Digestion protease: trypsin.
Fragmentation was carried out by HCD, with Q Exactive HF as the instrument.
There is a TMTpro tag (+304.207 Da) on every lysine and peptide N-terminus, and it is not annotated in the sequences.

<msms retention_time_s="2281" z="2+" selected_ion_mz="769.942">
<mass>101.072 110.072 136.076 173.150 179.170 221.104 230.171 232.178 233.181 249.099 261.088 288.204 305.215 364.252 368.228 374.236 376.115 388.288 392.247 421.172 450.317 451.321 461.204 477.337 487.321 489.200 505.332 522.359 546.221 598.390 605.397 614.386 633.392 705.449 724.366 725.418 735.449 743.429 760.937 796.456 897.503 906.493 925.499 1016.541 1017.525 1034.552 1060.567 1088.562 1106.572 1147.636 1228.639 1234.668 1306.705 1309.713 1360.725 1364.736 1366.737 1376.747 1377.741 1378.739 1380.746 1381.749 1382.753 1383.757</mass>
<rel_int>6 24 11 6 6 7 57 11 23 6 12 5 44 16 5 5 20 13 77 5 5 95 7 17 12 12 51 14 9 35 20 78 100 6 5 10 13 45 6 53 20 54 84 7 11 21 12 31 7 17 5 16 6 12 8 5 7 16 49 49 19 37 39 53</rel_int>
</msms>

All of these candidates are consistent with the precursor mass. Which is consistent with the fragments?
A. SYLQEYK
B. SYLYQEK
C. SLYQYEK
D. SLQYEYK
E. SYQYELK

Answer: D
For the b and y ions, the match counts are 8 for A, 4 for B, 8 for C, 12 for D and 4 for E.

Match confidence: confident, 99%
Peak identities: {"101.07": "immonium Q", "136.08": "immonium Y", "305.22": "cleaved tag", "364.25": "a1", "392.25": "b1", "421.17": "internal QYE", "451.32": "y1", "477.34": "a2", "487.32": "b2-H2O", "505.33": "b2", "605.40": "a3", "614.39": "y2", "633.39": "b3", "725.42": "y3-H2O", "743.43": "y3", "760.94": "p-H2O 2+", "796.46": "b4", "897.50": "a5", "906.49": "y4", "925.50": "b5", "1016.54": "y5-H2O", "1017.53": "y5-NH3", "1034.55": "y5", "1060.57": "a6", "1088.56": "b6", "1147.64": "y6"}